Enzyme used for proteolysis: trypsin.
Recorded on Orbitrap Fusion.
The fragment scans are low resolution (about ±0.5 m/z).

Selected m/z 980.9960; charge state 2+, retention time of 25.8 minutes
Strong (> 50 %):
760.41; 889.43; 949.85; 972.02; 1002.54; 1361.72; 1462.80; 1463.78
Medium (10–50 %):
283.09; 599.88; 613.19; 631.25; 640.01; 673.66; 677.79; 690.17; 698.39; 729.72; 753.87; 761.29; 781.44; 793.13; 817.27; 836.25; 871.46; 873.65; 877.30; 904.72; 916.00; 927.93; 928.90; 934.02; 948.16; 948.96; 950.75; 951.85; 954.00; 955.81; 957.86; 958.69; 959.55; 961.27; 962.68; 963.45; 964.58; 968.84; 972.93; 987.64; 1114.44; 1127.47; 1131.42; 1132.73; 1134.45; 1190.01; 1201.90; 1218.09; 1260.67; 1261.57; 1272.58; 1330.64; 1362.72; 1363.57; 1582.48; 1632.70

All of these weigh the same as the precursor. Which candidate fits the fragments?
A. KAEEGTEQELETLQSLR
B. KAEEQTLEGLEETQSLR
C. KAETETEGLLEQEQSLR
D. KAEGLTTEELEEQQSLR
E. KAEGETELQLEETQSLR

Chosen: D (KAEGLTTEELEEQQSLR).

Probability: 0.99
Fragment assignments: 631.25 y5+, 760.41 y6+, 761.29 y6+ isotope, 817.27 y14++, 871.46 y7-H2O+, 889.43 y7+, 959.55 b9+, 972.02 parent-H2O++, 1002.54 y8+, 1131.42 y9+, 1260.67 y10+, 1261.57 y10+ isotope, 1330.64 b12+, 1361.72 y11+, 1362.72 y11+ isotope, 1462.80 y12+, 1463.78 y12+ isotope, 1632.70 y14+